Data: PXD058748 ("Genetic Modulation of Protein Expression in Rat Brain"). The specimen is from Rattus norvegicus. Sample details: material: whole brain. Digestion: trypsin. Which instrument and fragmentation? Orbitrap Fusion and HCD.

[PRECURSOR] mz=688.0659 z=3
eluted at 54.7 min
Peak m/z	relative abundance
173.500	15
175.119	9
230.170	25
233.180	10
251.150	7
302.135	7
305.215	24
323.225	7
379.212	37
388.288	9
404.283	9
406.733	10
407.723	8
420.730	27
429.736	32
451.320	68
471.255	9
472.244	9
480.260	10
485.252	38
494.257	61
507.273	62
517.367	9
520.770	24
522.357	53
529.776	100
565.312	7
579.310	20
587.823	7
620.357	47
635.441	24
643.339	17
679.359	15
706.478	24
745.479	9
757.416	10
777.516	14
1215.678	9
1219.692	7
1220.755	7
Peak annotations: y1+ at 451.320, y2+ at 522.357, y3+ at 635.441, y4+ at 706.478, y5+ at 777.516, b2+ at 507.273, b3+ at 620.357, b4+ at 757.416, b4++ at 379.212, b5++ at 429.736, b6++ at 494.257, b7++ at 529.776, b8++ at 579.310, b9++ at 643.339, b5-H2O++ at 420.730, b6-H2O++ at 485.252, b7-H2O++ at 520.770, internal IH at 251.150, internal TEA at 302.135, whole tag at 305.215
Interpretation: [TMTpro]-SDIHTEAVQAALAK[TMTpro]
Posterior probability: 0.99
Mods: a TMTpro tag on the N-terminus and a TMTpro tag on K14
Chemical formula: C78[13C]14H154N20[15N]4O28
Mass error: +2.1 ppm
Share of listed intensity explained: 78%
Bond coverage: 12 of 13
Protein: Disco-interacting protein 2 homolog B (Dip2b, A0ABK0M0J6)
Location: 99-112
Observed mass: 2061.176 Da